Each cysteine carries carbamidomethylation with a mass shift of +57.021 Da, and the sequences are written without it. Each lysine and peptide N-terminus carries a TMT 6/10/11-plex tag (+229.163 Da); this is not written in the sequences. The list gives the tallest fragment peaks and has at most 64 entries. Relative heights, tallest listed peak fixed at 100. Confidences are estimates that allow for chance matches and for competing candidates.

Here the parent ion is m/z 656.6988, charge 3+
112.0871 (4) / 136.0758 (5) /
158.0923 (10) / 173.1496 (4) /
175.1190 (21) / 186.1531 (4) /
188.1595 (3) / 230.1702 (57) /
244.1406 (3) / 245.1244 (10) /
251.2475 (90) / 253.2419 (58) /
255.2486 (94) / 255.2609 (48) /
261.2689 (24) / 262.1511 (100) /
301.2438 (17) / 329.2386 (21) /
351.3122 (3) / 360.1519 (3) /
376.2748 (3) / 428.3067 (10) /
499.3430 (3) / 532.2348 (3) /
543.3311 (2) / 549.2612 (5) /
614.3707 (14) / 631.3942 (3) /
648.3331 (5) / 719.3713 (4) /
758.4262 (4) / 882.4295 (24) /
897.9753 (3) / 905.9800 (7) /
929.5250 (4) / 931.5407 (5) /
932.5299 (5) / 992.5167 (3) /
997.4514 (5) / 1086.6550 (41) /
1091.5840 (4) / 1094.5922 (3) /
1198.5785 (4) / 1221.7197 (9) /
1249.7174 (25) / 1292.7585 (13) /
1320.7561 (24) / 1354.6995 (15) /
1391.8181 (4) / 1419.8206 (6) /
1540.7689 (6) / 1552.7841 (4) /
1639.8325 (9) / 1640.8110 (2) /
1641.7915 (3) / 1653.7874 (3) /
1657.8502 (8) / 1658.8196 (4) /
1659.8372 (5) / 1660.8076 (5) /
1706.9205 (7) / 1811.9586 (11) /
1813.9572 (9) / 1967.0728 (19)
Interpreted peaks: 112.0871: imm R-NH3 | 136.0758: imm Y | 158.0923: y1-NH3 | 175.1190: y1 | 230.1702: tag ion | 244.1406: y2-H2O | 245.1244: y2-NH3 | 262.1511: y2 | 301.2438: a1 | 329.2386: b1 | 360.1519: y3-NH3 | 428.3067: b2 | 499.3430: b3 | 532.2348: y5-NH3 | 549.2612: y5 | 614.3707: b4 | 648.3331: y6 | 719.3713: y7 | 882.4295: y8 | 997.4514: y9 | 1086.6550: b6 | 1221.7197: a7 | 1249.7174: b7 | 1292.7585: a8 | 1320.7561: b8 | 1419.8206: b9 | 1540.7689: y12 | 1639.8325: y13 | 1706.9205: b12
Shortlist:
#1 VVADKDYAVTAN(+0.98)SR (firm, 99%)
Molecular formula: C80[13C]8H144N20[15N]2O28
Share of listed intensity explained: 50%
Bonds covered: 11 of 13
Protein match: L-lactate dehydrogenase (A0A3Q2GQM8)
Protein positions: 78-91
Precursor neutral mass: 1967.075 Da

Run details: Sample species: Cyprinodon variegatus. Conditions of this sample: run type: fraction series; material: liver; sex: male; TMT mix: 5 ethinyl estradiol 100 ng/L pools and 5 solvent control (DMSO) pools; time: 7 days exposure. Enzymatic digestion was performed using trypsin. Instrument = LTQ Orbitrap Elite.